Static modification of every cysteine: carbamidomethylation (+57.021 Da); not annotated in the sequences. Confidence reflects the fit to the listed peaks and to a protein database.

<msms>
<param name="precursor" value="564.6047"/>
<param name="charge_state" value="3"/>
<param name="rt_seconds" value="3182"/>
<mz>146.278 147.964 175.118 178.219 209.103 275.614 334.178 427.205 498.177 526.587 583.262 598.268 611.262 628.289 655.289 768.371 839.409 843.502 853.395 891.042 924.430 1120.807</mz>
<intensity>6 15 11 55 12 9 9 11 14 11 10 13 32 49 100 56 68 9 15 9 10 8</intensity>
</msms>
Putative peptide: HAECLK[+114.0429]ALGYMER 99%
Mods: a diglycine remnant of ubiquitin on K6 | Theoretical neutral mass: 1690.7919 Da | Backbone bonds with an ion: 8 of 12 | From protein: General transcription factor 3C polypeptide 3 (GTF3C3, Q9Y5Q9) | Position in protein: 462-474 | Organism: Homo sapiens
Peak assignments:
655.289: y(5)
839.409: y(7)
768.371: y(6)
611.262: b(5)
853.395: b(6)
498.177: b(4)
598.268: y(4)
209.103: b(2)
427.205: b(6)^2
175.118: y(1)
924.430: b(7)
334.178: int. LGY

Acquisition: The biological source of the sample is Homo sapiens. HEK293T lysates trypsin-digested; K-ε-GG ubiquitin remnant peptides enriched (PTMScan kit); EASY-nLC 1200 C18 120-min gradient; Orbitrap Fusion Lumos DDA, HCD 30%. Sample conditions: strain: HEK293T; material: cells; genotype: mysterin RING finger and ATPase mutant (H4014N/K2426A/K2775A) overexpression; extract: K-ε-GG ubiquitin remnant peptide enrichment. Digestion protease: trypsin. Fragmentation was carried out by HCD, with Orbitrap Fusion Lumos as the instrument.